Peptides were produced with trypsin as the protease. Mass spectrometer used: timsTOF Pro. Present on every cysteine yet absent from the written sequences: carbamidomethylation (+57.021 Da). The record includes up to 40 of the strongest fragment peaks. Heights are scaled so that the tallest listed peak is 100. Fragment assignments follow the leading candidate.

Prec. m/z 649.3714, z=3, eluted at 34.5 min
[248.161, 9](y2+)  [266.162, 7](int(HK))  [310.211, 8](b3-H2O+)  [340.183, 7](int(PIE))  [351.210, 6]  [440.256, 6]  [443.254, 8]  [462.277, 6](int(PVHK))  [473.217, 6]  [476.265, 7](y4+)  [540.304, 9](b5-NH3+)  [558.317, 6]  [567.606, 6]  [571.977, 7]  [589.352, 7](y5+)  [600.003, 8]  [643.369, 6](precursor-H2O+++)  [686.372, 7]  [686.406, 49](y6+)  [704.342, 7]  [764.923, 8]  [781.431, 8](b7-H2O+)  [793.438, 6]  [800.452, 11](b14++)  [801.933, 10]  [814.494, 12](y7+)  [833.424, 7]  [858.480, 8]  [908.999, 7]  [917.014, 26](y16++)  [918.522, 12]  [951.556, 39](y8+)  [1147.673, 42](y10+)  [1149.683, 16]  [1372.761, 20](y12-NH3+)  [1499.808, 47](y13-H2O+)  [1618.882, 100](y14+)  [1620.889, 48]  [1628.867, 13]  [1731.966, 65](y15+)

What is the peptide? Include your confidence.
ITLTQQNPVHKPIEVTK - 0.99